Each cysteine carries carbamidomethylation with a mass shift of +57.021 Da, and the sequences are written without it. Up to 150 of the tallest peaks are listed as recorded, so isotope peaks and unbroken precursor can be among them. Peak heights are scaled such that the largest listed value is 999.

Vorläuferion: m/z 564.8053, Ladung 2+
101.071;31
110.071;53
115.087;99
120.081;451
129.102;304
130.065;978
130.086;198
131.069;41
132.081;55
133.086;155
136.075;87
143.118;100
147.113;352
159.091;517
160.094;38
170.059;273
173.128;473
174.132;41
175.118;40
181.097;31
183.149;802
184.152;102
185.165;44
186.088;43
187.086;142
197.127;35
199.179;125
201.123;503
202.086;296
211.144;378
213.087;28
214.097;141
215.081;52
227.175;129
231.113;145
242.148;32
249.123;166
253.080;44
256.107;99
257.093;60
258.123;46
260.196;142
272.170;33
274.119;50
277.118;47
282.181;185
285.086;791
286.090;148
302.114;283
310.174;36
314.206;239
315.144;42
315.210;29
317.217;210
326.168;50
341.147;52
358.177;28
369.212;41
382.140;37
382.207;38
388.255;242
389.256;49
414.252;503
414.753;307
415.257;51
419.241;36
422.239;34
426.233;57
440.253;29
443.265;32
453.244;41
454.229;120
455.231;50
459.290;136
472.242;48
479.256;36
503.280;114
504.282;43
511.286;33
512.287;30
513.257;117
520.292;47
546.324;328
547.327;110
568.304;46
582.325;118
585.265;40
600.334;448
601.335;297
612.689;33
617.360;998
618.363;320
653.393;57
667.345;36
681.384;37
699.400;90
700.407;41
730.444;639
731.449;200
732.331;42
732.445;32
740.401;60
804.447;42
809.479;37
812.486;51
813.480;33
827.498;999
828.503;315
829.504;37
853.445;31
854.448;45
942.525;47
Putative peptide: WDPLASAAGLK [99%]
Share of listed intensity explained: 47%
Cleavages seen: 10 of 10
From protein: DnaJ homolog subfamily B member 6 (DNAJB6, O75190)
Species: Homo sapiens
Measured neutral mass: 1127.596 Da
Fragment matches:
y1-H2O	129.102
y1-NH3	130.086
y1	147.113
imm(W)	159.091
imm(W) isotope	160.094
internal AGL	242.148
y2	260.196
a2	274.119
internal PLA	282.181
b2	302.114
y3	317.217
internal DPL	326.168
internal PLAS	369.212
y4	388.255
y4 isotope	389.256
y9++	414.252
y9++ isotope	414.753
y9++ 2nd isotope	415.257
y5	459.290
internal PLASAA	511.286
y6	546.324
y6 isotope	547.327
y7-NH3	600.334
y7-NH3 isotope	601.335
y7	617.360
y7 isotope	618.363
y8	730.444
y8 isotope	731.449
y9-H2O	809.479
y9	827.498
y9 isotope	828.503
y9 2nd isotope	829.504
y10	942.525

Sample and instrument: Organism of origin: Homo sapiens. Conditions of this sample: run type: fraction series; strain: HCCLM3; material: cells; health: hepatocellular carcinoma; method: Q Exactive, data-dependent LC-MS/MS. The spectra were recorded with HCD fragmentation.